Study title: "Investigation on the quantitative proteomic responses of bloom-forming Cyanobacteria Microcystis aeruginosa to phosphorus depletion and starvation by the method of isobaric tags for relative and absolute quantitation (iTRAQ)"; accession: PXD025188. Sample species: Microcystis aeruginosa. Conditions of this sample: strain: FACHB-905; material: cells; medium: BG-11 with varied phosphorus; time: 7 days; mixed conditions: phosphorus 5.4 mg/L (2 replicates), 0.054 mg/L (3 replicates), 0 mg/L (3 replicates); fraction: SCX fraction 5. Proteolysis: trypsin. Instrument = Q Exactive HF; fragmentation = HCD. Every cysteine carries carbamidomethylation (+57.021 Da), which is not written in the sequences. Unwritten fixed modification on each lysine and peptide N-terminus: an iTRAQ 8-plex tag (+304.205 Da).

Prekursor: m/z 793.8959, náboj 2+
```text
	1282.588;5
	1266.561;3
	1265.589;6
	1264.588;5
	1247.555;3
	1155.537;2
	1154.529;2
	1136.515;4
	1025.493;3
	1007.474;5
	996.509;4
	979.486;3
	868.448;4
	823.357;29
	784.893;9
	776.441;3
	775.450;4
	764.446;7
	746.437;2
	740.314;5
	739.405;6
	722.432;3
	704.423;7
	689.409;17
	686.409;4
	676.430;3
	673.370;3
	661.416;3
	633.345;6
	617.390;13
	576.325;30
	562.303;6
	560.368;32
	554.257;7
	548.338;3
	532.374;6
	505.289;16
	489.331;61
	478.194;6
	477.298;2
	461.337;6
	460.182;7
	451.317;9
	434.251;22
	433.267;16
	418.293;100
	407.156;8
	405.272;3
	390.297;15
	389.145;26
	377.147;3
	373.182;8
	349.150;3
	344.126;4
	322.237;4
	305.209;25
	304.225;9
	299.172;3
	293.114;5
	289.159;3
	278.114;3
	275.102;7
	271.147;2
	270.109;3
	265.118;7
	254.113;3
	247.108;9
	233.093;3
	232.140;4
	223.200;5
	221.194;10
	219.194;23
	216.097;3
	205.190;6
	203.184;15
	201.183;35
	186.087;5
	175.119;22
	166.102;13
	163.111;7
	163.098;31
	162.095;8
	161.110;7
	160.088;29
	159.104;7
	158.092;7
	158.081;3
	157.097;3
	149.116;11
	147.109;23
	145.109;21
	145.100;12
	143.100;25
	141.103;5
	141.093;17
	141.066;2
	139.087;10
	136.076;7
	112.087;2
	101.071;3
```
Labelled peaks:
101.071 Q immonium
112.087 R-NH3 immonium
136.076 Y immonium
158.092 y1-NH3
175.119 y1
373.182 y3-H2O
405.272 a1
433.267 b1
554.257 y4
562.303 b2
633.345 b3
740.314 y6
746.437 b4
784.893 prec-H2O++
823.357 y7-H2O
1007.474 y9-H2O
1025.493 y9
1136.515 y10-H2O
1154.529 y10
1155.537 y10 iso1
Assignment: QEALTGEYSER - high, 90%
Precursor error: -7.4 ppm
Share of listed intensity explained: 15%
Source protein: 4-alpha-glucanotransferase (MAE_54130, B0JGG9)
Protein positions: 478-488
Taxon: Microcystis aeruginosa
Measured neutral mass: 1585.777 Da
Stretches of unproven order: G6-E7, Y8-E10